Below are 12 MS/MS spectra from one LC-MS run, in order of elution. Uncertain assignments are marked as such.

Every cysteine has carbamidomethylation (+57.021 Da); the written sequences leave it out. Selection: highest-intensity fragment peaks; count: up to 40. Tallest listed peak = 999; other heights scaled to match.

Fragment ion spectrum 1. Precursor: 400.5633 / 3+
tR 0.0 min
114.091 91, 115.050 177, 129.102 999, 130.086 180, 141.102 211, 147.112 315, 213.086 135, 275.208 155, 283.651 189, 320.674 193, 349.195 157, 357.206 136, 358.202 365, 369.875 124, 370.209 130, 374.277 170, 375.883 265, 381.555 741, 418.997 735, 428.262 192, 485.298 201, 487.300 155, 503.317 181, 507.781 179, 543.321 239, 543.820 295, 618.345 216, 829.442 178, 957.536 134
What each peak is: y1-H2O 129.102, y1-NH3 130.086, y1 147.112, y2 275.208, y6-H2O++ 349.195, y6++ 358.202, y3 374.277, y4 503.317, y5 618.345, y7 829.442, y8 957.536
Sequence: K(gg)KNPDEVKK (confidence 0.70); KK(gg)NPDEVKK (confidence 0.30)
Positional isomers that this scan does not fully resolve.

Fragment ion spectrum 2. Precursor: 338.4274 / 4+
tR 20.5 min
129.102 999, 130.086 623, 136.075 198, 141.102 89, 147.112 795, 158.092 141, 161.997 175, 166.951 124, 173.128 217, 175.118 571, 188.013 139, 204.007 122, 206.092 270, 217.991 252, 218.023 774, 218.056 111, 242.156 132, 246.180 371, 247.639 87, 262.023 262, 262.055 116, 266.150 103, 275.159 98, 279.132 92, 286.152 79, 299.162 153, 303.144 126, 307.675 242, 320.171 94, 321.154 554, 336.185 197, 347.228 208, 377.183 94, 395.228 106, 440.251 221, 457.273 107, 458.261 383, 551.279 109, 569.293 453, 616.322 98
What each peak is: y1-H2O 129.102, y1-NH3 130.086, y1 147.112, y2 246.180, y3 347.228, y4-H2O 457.273, y4-NH3 458.261, b4 616.322
Sequence: MK(gg)KNMEQTVK (confidence 0.45); MKK(gg)NMEQTVK (confidence 0.45)
Positional isomers that this scan does not fully resolve.

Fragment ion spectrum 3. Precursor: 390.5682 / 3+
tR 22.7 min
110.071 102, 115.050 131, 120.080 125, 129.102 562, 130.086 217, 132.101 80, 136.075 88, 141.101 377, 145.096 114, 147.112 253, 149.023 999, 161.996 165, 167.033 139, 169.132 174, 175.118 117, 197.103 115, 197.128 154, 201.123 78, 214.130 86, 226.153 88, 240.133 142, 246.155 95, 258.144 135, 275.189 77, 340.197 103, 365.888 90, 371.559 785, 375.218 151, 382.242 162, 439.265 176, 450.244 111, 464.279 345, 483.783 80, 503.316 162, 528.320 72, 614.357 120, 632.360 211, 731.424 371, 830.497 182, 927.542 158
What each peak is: y1-H2O 129.102, y1-NH3 130.086, y1 147.112, y2-H2O 258.144, b2 340.197, y3 375.218, b3 439.265, y8++ 464.279, y4 503.316, y5-H2O 614.357, y5 632.360, y6 731.424, y7 830.497, y8 927.542
Sequence: K(gg)PVVEKVEK (confidence 0.99)

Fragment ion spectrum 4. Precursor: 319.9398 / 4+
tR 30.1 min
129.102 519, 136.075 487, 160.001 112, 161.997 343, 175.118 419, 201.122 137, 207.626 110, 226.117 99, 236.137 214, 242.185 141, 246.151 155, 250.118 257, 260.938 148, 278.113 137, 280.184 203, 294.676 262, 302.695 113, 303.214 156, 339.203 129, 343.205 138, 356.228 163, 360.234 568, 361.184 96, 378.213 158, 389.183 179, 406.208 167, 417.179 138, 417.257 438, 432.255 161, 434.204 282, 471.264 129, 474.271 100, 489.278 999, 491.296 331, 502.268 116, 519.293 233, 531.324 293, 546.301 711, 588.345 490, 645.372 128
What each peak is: imm Y 136.075, y1 175.118, b2 242.185, b3-NH3 339.203, b3 356.228, internal-KNY 406.208, y2 417.257, a4 491.296, b4-NH3 502.268, b4 519.293, y3 546.301, y4 645.372
Sequence: IKNYIVEK(gg)R (confidence 0.99)

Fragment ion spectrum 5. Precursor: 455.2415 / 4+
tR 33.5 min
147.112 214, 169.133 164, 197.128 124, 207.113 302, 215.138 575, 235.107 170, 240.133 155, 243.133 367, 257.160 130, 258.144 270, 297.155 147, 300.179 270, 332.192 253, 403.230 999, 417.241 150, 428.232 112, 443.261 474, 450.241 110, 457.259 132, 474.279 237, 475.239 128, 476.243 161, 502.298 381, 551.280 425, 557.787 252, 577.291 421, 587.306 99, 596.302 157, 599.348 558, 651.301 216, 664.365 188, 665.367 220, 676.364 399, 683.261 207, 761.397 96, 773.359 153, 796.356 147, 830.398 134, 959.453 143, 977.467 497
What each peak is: y1 147.112, a2 215.138, b2 243.133, y2-H2O 257.160, y2-NH3 258.144, y6++ 300.179, y3 332.192, y4 403.230, y5 502.298, b5 587.306, y6 599.348
Sequence: IESEKGK(gg)DAFPVAGQK (confidence 0.70); IESEK(gg)GKDAFPVAGQK (confidence 0.20)
Positional isomers that this scan does not fully resolve.

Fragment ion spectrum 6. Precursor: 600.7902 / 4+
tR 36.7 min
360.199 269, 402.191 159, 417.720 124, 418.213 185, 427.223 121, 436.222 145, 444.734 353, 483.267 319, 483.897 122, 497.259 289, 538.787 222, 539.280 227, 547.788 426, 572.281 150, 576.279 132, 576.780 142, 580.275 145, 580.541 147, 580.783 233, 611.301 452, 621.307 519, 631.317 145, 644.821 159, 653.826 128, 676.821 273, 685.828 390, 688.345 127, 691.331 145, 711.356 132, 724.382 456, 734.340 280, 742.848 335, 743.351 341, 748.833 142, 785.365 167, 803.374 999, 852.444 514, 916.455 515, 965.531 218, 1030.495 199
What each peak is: y3 360.199, b6++ 402.191, y7-NH3++ 418.213, y8++ 483.267, y4 497.259, y9-H2O++ 538.787, y9-NH3++ 539.280, y9++ 547.788, b9++ 580.275, y5 611.301, y10++ 621.307, b4 631.317, y11-CH4SO++ 653.826, y11-H2O++ 676.821, y11++ 685.828, b5 688.345, y6 724.382, y12-NH3++ 734.340, y12++ 742.848, y12++ iso1 743.351, b6-H2O 785.365, b6 803.374, y7 852.444, b7 916.455, y8 965.531, b8 1030.495
Sequence: KK(gg)MEGDLNEM(ox)EIQLNHANR (confidence 0.65); K(gg)KMEGDLNEM(ox)EIQLNHANR (confidence 0.30)
Positional isomers that this scan does not fully resolve.

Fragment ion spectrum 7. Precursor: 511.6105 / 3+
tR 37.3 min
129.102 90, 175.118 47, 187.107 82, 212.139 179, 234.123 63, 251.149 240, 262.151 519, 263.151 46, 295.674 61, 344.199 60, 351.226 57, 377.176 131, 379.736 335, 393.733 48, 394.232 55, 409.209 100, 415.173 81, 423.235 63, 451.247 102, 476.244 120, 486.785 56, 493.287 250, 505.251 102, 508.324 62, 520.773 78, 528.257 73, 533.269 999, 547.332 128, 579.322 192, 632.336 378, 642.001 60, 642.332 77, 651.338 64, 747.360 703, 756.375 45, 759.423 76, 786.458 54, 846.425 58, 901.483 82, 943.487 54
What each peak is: y1 175.118, b2 251.149, y2 262.151, b4++ 295.674, b5++ 344.199, y3 377.176, b6++ 393.733, internal-PPVD 409.209, b7++ 451.247, y4 476.244, b3 493.287, y10++ 520.773, y5 533.269, y6 632.336, y7 747.360, b6 786.458, y8 846.425, b7 901.483, y9 943.487
Sequence: LHK(gg)PPVDVGVDSR (confidence 0.99)

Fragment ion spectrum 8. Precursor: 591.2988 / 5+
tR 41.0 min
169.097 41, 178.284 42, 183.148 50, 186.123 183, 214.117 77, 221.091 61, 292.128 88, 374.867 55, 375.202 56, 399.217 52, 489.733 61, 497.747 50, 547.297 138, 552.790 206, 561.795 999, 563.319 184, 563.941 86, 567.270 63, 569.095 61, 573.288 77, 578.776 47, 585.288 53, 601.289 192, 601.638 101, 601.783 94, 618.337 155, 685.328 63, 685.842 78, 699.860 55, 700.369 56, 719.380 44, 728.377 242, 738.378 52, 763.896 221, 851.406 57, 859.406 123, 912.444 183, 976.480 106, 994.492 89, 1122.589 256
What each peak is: a2 186.123, b2 214.117, internal-GY 221.091, internal-AGY 292.128, y9+++ 374.867, y9+++ iso1 375.202, y6++ 399.217, y9-H2O++ 552.790, y9++ 561.795, b5 585.288, y10++ 618.337, y11++ 699.860, y12-H2O++ 719.380, y12++ 728.377, y13++ 763.896, b14++ 859.406, y7 912.444, y9 1122.589
Sequence: NVNKEHNSNFK(gg)AGYIPIDEDRLHK (confidence 0.60); NVNK(gg)EHNSNFKAGYIPIDEDRLHK (confidence 0.30)
Positional isomers that this scan does not fully resolve.

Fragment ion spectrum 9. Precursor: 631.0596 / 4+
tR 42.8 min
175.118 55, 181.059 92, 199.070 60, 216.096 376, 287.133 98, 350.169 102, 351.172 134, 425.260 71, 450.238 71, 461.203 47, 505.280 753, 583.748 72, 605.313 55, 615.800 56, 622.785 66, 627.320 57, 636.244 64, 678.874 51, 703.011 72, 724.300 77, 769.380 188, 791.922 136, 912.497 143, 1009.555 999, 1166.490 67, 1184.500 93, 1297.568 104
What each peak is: y1 175.118, b2-NH3 199.070, b2 216.096, b3 287.133, y3 425.260, internal-PEFS 461.203, y8++ 505.280, y11++ 678.874, y18+++ 703.011, y20+++ 769.380, y13++ 791.922, y7 912.497, y8 1009.555
Sequence: SQAQDSGHQPEFSLPGSTK(gg)HLR (confidence 0.90)

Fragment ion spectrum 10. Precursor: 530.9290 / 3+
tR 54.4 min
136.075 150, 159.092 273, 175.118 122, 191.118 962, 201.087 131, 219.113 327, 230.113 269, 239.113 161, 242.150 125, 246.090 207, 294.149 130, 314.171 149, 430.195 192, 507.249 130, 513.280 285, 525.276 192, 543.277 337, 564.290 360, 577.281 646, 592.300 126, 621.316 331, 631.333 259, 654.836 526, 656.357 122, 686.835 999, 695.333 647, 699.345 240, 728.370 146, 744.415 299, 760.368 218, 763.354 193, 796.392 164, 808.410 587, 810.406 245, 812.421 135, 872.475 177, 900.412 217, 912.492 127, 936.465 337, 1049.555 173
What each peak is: imm W 159.092, a2 191.118, b2 219.113, internal-MN 246.090, y2 294.149, y11+++ 507.249, y4-CH4SO 513.280, y8++ 564.290, y4 577.281, y9++ 621.316, y10-CH4SO++ 654.836, y10++ 686.835, y11-CH4SO++ 728.370, y11++ 760.368, y5 763.354, b7-H2O 810.406, y6 900.412
Sequence: AFMNVKHWPWM(ox)K (confidence 0.99)

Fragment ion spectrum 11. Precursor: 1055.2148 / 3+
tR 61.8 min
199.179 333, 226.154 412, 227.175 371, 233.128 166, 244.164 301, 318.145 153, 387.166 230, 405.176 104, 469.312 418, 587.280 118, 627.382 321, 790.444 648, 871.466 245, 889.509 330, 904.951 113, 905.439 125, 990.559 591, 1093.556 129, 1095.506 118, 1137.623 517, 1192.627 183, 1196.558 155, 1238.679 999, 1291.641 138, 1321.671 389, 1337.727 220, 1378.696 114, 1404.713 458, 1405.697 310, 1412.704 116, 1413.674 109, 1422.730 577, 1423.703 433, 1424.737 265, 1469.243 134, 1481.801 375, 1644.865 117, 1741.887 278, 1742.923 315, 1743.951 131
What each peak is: a2 199.179, y2-H2O 226.154, b2 227.175, y2 244.164, internal-PYG 318.145, internal-PYGS 405.176, y4 469.312, y6 627.382, y7 790.444, y16++ 871.466, y8 889.509, b17-H2O++ 904.951, b17-NH3++ 905.439, y9 990.559, b10 1093.556, y10 1137.623, b11 1192.627, y11 1238.679, b12 1321.671, y12 1337.727, b13-H2O 1404.713, b13-NH3 1405.697, y26++ 1412.704, b13 1422.730, y27++ 1469.243, y14 1481.801, y15 1644.865, y16 1741.887
Sequence: ILLDQGQTHSVETPYGSVTFTVYGTPKPK (confidence 0.99)

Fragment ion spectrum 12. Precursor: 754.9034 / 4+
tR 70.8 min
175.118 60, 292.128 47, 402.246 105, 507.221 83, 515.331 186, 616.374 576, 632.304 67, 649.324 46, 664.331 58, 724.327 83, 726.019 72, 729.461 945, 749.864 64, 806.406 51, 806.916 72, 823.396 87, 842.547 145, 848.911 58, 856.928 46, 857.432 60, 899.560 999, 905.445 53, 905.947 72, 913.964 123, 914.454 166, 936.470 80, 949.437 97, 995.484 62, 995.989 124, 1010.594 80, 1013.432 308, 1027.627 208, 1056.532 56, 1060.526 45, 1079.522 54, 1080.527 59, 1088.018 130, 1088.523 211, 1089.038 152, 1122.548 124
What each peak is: y1 175.118, internal-YQ 292.128, y3 402.246, b8++ 507.221, y4 515.331, y5 616.374, b5 632.304, y6 729.461, b12++ 749.864, b13++ 806.406, y7 842.547, b14++ 856.928, b14++ iso1 857.432, y8 899.560, b15-NH3++ 905.445, b15-NH3++ iso1 905.947, b15++ 913.964, b8-CH4SO 949.437, b16++ 995.484, b16++ iso1 995.989, y9-NH3 1010.594, b8 1013.432, y9 1027.627, b18-NH3++ 1079.522, b18++ 1088.018, b18++ iso1 1088.523
Sequence: NKM(ox)EIHEDPKFLITNYQGILTLNIR (confidence 0.99)

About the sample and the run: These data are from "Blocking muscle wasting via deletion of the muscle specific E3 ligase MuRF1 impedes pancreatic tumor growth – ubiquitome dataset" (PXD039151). The sample was sourced from Mus musculus. Tibialis anterior muscles pooled per group (3-6 mice), proteins extracted and trypsin digested, diGly (K-ε-GG) peptides enriched with the PTMScan Ubiquitin Remnant Motif kit, LC-MS/MS on Orbitrap Fusion Lumos. Sample details: material: tibialis anterior muscle (pooled); extract: diGly (K-ε-GG) ubiquitin remnant peptide enrichment. Cleaved with trypsin. MS2 spectra: HCD, acquired on Orbitrap Fusion Lumos.